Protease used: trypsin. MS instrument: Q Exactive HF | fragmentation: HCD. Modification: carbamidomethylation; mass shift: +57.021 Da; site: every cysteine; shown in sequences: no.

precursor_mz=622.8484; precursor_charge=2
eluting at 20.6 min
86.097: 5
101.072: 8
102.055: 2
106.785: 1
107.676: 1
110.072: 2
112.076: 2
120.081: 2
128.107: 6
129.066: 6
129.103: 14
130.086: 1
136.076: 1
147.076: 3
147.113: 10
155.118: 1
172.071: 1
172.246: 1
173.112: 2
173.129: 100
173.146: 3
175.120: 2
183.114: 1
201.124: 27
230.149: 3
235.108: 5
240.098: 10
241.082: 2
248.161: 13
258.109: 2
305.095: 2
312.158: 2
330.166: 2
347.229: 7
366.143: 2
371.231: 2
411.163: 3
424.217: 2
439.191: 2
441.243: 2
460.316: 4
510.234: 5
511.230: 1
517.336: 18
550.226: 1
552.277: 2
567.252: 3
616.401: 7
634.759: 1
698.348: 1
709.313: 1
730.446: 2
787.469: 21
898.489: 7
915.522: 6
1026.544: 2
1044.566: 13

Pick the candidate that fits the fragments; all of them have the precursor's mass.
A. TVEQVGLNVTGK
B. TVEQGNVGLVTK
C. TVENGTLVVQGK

Answer: B
The b and y ion matches total 6 for A, 12 for B and 5 for C.

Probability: 0.99
Annotated peaks: [(147.113, "y1"), (248.161, "y2"), (347.229, "y3"), (460.316, "y4"), (517.336, "y5"), (616.401, "y6"), (730.446, "y7"), (787.469, "y8"), (915.522, "y9"), (1044.566, "y10"), (201.124, "b2"), (330.166, "b3"), (129.103, "y1-H2O"), (130.086, "y1-NH3"), (230.149, "y2-H2O"), (898.489, "y9-NH3"), (1026.544, "y10-H2O"), (183.114, "b2-H2O"), (312.158, "b3-H2O"), (173.129, "a2"), (172.071, "int. GN"), (240.098, "int. EQ-H2O"), (258.109, "int. EQ"), (371.231, "int. GLVT"), (86.097, "L/I immonium"), (101.072, "Q immonium"), (102.055, "E immonium")]